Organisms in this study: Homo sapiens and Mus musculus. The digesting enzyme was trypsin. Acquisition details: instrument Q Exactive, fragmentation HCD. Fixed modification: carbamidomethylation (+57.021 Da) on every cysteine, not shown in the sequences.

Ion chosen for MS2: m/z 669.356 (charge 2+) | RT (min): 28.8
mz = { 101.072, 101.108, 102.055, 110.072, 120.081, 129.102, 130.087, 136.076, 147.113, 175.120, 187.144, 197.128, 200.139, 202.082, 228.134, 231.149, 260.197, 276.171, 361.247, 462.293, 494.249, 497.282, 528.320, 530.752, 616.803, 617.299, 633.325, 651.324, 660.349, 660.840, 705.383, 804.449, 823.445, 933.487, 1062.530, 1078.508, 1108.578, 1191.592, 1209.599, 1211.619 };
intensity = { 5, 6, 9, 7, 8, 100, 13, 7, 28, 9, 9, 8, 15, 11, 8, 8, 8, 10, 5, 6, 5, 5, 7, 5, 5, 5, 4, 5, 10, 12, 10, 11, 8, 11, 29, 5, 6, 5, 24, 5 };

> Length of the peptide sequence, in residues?
Its length is 11 residues.

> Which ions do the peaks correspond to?
* 147.113 = y1 +K
* 260.197 = y2 +L
* 361.247 = y3 +T
* 462.293 = y4 +T
* 705.383 = y6 +NE
* 804.449 = y7 +V
* 933.487 = y8 +E
* 1062.530 = y9 +E
* 1209.599 = y10 +F
* 276.171 = b2 +KF
* 633.325 = b5 +EEV
* 1078.508 = b9
* 1191.592 = b10 +L
* 129.102 = y1-18
* 130.087 = y1-17
* 530.752 = b9-18^2
* 101.108 = a1
* 660.349 = precursor-18^2
* 660.840 = precursor-17^2
* 102.055 = imm(E)
* 120.081 = imm(F)

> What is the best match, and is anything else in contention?
KFEEVNETTLK
Certainty: 0.90